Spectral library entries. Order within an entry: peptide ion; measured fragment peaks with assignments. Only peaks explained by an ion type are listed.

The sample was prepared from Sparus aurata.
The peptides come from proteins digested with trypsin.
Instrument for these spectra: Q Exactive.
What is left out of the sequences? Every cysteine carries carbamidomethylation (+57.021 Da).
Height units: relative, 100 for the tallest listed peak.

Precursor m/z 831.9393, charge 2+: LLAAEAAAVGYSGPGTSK
BEGIN PEAKS
(115.086,5) (internal AA-CO)
(129.102,10) (y1-H2O)
(136.075,5) (imm. Y)
(143.081,13) (internal AA)
(147.112,7) (y1)
(185.128,7) (internal LA)
(199.180,35) (a2)
(201.086,11) (internal AE)
(227.174,47) (b2)
(234.144,10) (y2)
(256.164,12) (internal LAA)
(272.123,27) (internal AAE)
(298.211,38) (b3)
(335.191,6) (y3)
(341.253,6) (a4)
(343.160,20) (internal AAEA)
(369.248,12) (b4)
(385.206,15) (internal LAAE)
(470.296,4) (a5)
(471.254,5) (y5-H2O)
(480.279,4) (b5-H2O)
(489.264,36) (y5)
(498.290,9) (b5)
(541.331,4) (a6)
(546.286,40) (y6)
(569.327,13) (b6)
(615.306,5) (y7-H2O)
(633.317,39) (y7)
(640.363,14) (b7)
(711.399,8) (b8)
(796.379,22) (y8)
(835.391,8) (y9-H2O)
(853.401,100) (y9)
(934.458,4) (y10-H2O)
(952.468,53) (y10)
(1023.505,52) (y11)
(1094.542,45) (y12)
(1165.579,38) (y13)
(1294.622,21) (y14)
(1365.659,11) (y15)
(1436.693,12) (y16)
END PEAKS
Reliability: 99%